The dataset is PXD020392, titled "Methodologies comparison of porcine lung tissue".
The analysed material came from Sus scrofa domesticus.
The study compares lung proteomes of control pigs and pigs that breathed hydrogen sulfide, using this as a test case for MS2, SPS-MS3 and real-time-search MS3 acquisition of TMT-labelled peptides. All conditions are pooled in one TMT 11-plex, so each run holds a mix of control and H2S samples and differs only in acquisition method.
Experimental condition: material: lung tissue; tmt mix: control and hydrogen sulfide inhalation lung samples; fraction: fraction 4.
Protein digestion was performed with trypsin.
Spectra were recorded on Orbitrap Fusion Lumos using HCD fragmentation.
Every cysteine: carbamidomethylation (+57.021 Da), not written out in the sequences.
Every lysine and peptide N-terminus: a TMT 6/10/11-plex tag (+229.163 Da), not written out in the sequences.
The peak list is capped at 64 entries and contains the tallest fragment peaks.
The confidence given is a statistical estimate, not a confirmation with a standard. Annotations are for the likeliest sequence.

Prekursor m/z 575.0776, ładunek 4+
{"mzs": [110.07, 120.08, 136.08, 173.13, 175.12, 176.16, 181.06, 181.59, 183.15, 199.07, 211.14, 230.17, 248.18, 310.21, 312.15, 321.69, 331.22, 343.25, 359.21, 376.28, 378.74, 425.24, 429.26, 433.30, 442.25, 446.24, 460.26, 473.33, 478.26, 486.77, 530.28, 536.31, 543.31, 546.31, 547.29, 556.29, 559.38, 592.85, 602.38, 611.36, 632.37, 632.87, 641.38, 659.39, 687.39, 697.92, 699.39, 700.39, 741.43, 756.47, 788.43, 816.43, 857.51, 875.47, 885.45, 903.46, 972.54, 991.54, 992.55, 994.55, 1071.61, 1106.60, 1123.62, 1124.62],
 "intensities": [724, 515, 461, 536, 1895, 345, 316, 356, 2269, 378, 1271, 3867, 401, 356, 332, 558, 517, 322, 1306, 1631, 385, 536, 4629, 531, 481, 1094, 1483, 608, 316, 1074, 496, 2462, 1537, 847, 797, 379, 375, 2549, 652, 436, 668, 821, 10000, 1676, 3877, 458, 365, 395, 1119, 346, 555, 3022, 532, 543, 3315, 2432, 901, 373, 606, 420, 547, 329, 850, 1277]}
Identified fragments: 175.12 (y1) | 310.21 (y3^2+) | 756.47 (y4) | 378.74 (y4^2+) | 857.51 (y5) | 429.26 (y5^2+) | 972.54 (y6) | 486.77 (y6^2+) | 1071.61 (y7) | 536.31 (y7^2+) | 592.85 (y8^2+) | 641.38 (y9^2+) | 697.92 (y10^2+) | 741.43 (y11^2+) | 359.21 (b1) | 460.26 (b2) | 687.39 (b4) | 816.43 (b5) | 903.46 (b6) | 602.38 (y3-NH3) | 478.26 (y6-NH3^2+) | 632.37 (y9-H2O^2+) | 632.87 (y9-NH3^2+) | 442.25 (b2-H2O) | 556.29 (b3-H2O) | 885.45 (b6-H2O) | 331.22 (a1) | 546.31 (a3) | 659.39 (a4) | 788.43 (a5) | 875.47 (a6) | 183.15 (int LP-CO) | 211.14 (int LP) | 425.24 (int PLVD) | 110.07 (immonium H) | 230.17 (intact tag)
Call: ETNLESLPLVDTHSKR
Estimated confidence: 0.99
Chemical formula: C94[13C]8H171N25[15N]2O32; Monoisotopic mass: 2296.2793 Da; Mass error: +0.9 ppm; Share of listed intensity explained: 78%; Bonds covered: 13 of 15; Measured neutral mass: 2296.281 Da